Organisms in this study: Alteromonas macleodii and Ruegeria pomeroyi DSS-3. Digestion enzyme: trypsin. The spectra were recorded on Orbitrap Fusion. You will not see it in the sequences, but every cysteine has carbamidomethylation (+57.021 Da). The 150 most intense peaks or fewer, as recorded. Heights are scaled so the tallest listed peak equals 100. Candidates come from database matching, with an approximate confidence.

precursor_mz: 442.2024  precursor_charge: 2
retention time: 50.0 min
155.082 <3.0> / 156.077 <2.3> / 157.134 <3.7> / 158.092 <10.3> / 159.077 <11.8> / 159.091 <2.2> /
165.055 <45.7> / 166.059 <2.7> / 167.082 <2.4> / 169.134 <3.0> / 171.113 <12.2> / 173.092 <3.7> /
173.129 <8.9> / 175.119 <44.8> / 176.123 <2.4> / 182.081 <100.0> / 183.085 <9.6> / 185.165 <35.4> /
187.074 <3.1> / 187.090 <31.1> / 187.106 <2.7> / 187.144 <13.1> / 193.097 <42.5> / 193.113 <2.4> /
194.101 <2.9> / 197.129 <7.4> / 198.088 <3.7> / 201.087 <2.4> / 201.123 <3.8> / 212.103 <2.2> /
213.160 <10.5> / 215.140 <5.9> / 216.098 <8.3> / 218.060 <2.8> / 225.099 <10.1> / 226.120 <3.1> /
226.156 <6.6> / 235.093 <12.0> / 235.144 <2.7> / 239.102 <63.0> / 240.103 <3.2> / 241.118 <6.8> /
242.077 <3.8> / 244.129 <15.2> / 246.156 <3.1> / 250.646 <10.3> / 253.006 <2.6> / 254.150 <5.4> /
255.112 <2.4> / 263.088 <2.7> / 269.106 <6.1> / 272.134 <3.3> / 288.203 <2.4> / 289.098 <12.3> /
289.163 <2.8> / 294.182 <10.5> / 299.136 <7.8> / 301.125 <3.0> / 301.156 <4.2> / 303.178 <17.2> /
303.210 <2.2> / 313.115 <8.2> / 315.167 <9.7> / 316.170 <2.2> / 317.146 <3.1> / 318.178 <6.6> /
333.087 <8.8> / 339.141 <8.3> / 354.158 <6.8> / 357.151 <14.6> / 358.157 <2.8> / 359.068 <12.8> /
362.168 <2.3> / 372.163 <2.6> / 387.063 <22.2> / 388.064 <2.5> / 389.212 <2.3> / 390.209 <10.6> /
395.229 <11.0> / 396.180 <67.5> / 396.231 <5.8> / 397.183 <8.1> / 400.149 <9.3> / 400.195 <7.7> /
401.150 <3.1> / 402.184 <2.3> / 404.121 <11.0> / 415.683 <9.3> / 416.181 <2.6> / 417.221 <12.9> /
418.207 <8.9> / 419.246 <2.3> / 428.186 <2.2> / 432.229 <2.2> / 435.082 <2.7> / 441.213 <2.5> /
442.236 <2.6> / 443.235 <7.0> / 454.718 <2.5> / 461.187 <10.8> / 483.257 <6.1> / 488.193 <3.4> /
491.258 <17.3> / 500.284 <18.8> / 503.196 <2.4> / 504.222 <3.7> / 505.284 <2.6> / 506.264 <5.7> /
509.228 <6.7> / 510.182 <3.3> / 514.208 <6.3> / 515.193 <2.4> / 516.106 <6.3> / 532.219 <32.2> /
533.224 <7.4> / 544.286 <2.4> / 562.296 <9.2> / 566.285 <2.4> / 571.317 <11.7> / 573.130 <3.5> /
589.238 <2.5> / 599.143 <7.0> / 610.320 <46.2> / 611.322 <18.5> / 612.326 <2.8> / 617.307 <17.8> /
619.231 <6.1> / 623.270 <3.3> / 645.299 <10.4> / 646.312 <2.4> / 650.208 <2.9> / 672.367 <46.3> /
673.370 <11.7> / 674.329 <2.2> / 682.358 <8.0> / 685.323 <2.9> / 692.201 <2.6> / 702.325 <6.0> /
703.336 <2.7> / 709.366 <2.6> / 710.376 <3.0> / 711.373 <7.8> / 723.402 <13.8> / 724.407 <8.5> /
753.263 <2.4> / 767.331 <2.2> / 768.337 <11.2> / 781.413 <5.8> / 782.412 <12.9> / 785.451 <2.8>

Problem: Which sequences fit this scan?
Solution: KDGCALGY (99%)

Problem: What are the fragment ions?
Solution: y1 = 182.081; y1 13C = 183.085; b2-H2O = 226.120; y2 = 239.102; y2 13C = 240.103; b2 = 244.129; int. GCA = 289.098; int. DGC = 333.087; int. DGCA = 404.121; b4 = 461.187; a5 = 504.222; b5-H2O = 514.208; b5-NH3 = 515.193; b5 = 532.219; b5 13C = 533.224; a6 = 617.307; b6 = 645.299; a7 = 674.329; b7 = 702.325
Likely interfering peptide: VLTAPVER (2+, m/z 442.76): y1 = 175.119; b2 = 213.160; y4 = 500.284; y5 = 571.317; y6 = 672.367; y7 = 785.451